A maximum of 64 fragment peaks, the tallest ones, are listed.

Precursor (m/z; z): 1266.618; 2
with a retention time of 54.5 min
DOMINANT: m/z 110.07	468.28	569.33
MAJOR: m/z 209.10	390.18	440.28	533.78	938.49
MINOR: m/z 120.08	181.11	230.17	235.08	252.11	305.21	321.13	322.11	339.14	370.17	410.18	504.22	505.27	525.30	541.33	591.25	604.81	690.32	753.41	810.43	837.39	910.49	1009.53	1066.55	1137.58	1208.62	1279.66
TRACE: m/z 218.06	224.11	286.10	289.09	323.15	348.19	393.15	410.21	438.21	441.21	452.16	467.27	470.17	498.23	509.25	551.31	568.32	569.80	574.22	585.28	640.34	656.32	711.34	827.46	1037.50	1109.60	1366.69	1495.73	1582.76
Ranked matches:
  [TMTpro]-YTPSGQAGAAASESLFVSNHAY	99%
Modified residues: a TMTpro tag on the N-terminus; Elemental formula: C106[13C]7H167N27[15N]2O37; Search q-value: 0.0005; Protein: Fructose-bisphosphate aldolase A (ALDOA, P04075); Species: Homo sapiens
Fragment assignments: 110.07 (Imm-H); 120.08 (Imm-F); 181.11 (int HA-28); 209.10 (int HA); 224.11 (int NH-28); 252.11 (int NH); 305.21 (intact tag); 321.13 (int SNH-18); 323.15 (int NHA); 339.14 (int SNH); 348.19 (int SLF); 370.17 (int PSGQ); 390.18 (y3); 410.18 (int SNHA); 438.21 (int VSNH); 440.28 (a1); 441.21 (int PSGQA); 468.28 (b1); 498.23 (int PSGQAG); 504.22 (y4); 541.33 (a2); 551.31 (b2-18); 569.33 (b2); 574.22 (y5-17); 591.25 (y5); 690.32 (y6); 753.41 (b4); 810.43 (b5); 837.39 (y7); 910.49 (a6); 938.49 (b6); 1009.53 (b7); 1037.50 (y9); 1066.55 (b8); 1137.58 (b9); 1208.62 (b10); 1279.66 (b11); 1366.69 (b12); 1495.73 (b13); 1582.76 (b14)

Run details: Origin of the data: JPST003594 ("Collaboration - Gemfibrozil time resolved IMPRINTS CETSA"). In terms of species, the sample is from Homo sapiens. Conditions of this sample: strain: PC3; fraction: 8. Protease: trypsin. Spectra from Q Exactive, fragmentation method HCD.